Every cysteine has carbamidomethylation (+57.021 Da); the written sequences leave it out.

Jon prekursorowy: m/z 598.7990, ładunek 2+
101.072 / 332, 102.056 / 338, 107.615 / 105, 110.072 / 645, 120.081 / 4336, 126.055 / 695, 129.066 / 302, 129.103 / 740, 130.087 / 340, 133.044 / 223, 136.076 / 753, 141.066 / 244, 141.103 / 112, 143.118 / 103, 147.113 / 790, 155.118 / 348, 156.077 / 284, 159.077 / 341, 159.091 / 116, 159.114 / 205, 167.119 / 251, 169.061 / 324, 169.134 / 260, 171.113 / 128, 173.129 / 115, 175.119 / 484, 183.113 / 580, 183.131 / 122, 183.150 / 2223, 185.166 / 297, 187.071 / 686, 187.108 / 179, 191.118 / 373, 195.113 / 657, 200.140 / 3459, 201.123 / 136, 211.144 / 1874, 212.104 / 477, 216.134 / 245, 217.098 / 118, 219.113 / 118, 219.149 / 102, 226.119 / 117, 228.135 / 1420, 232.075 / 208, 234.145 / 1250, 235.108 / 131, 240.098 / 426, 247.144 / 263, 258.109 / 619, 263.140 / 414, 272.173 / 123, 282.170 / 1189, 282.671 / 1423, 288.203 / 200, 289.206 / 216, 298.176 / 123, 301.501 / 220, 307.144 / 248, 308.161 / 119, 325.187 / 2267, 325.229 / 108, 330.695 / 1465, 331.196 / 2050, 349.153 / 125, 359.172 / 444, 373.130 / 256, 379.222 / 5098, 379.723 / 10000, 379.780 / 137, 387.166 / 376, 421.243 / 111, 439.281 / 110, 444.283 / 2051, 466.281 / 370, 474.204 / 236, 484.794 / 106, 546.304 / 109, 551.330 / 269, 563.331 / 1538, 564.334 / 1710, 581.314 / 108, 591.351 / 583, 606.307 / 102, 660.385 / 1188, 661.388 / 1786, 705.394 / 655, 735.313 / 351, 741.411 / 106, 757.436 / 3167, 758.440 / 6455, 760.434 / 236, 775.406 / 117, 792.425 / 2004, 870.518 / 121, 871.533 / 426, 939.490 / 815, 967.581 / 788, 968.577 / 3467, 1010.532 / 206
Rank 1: EGAFSNFPISK (99%)
Molecular formula: C55H81N13O17 | Monoisotopic mass: 1195.5873 Da | Bond coverage: 8 of 10 | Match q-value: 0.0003 | Species: Gallus gallus | Precursor neutral mass: 1195.583 Da | Residues whose order the peaks leave open: E1-G2, P8-I9
Fragment matches:
y1 147.113
y2 234.145
y4 444.283
y5 591.351
y6 705.394
y7 792.425
y8 939.490
y9 1010.532
b2 187.071
b3 258.109
y1-H2O 129.103
y1-NH3 130.087
y2-H2O 216.134
y7-NH3 775.406
b2-H2O 169.061
b3-H2O 240.098
b4-H2O 387.166
b5-H2O 474.204
b7-H2O 735.313
a1 102.056
a2 159.077
internal-PIS 298.176
internal-FSN 349.153
internal-NFP 359.172
imm(F) 120.081
Apparently also in the isolation window: NLPLPPPPPPR/2 at m/z 597.85, with y1 175.119, b2 228.135, y2 272.173, b3 325.187, y4 466.281, y5 563.331, y6 660.385, y7 757.436, y8 870.518

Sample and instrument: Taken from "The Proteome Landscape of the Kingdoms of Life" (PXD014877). Recorded for this sample: organism: Gallus gallus; fraction: high-pH fraction 7. The protease here was trypsin. Data were collected with HCD fragmentation on Q Exactive.